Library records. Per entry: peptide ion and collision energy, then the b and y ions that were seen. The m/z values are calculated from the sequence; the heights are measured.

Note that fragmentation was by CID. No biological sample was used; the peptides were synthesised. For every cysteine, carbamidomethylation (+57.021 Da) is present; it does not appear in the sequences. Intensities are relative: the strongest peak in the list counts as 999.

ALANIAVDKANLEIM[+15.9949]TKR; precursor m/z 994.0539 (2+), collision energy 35
370.208, 91 "b4"
483.293, 182 "b5"
554.330, 91 "b6"
653.398, 182 "b7"
664.381, 363 "y5"
752.911, 182 "y13++"
768.425, 272 "b8"
793.424, 272 "y6"
809.453, 91 "y14++"
866.475, 182 "y15++"
896.520, 91 "b9"
901.993, 182 "y16++"
906.508, 182 "y7"
967.557, 272 "b10"
1020.551, 363 "y8"
1081.600, 91 "b11"
1091.588, 636 "y9"
1194.684, 91 "b12"
1219.683, 908 "y10"
1323.727, 999 "b13"
1334.710, 726 "y11"
1433.778, 363 "y12"
1504.815, 545 "y13"
1812.989, 272 "b17"

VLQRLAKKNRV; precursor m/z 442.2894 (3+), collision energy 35
213.160, 58 "b2"
258.666, 58 "y4++"
322.714, 58 "y5++"
341.218, 19 "b3"
358.232, 19 "y6++"
388.230, 154 "y3"
405.271, 38 "b7++"
414.774, 19 "y7++"
469.319, 96 "b8++"
492.825, 77 "y8++"
497.319, 38 "b4"
516.325, 288 "y4"
556.854, 999 "y9++"
610.404, 38 "b5"
613.396, 500 "y10++"
644.420, 96 "y5"
681.441, 154 "b6"
809.536, 96 "b7"

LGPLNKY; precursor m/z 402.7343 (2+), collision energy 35
171.113, 60 "b2"
182.081, 70 "y1"
268.166, 10 "b3"
310.176, 10 "y2"
317.682, 999 "y5++"
346.192, 60 "y6++"
381.250, 20 "b4"
424.219, 60 "y3"
495.293, 10 "b5"
537.303, 30 "y4"
623.388, 70 "b6"
634.356, 190 "y5"
691.377, 120 "y6"

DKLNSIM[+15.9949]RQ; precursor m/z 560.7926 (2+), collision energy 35
244.129, 203 "b2"
303.178, 130 "y2"
357.213, 290 "b3"
409.707, 43 "b7++"
439.232, 29 "y7++"
450.213, 217 "y3"
471.256, 362 "b4"
487.758, 116 "b8++"
503.279, 565 "y8++"
563.297, 43 "y4"
650.329, 434 "y5"
671.372, 87 "b6"
764.372, 999 "y6"
818.408, 43 "b7"
877.456, 811 "y7"
974.509, 29 "b8"

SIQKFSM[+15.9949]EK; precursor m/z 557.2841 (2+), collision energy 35
201.123, 173 "b2"
276.155, 77 "y2"
329.182, 192 "b3"
393.197, 19 "y6++"
423.191, 115 "y3"
457.226, 19 "y7++"
457.277, 557 "b4"
484.231, 96 "b8++"
510.223, 500 "y4"
513.768, 250 "y8++"
604.345, 250 "b5"
657.291, 999 "y5"
691.377, 115 "b6"
785.386, 788 "y6"
838.413, 154 "b7"
913.445, 500 "y7"
967.455, 307 "b8"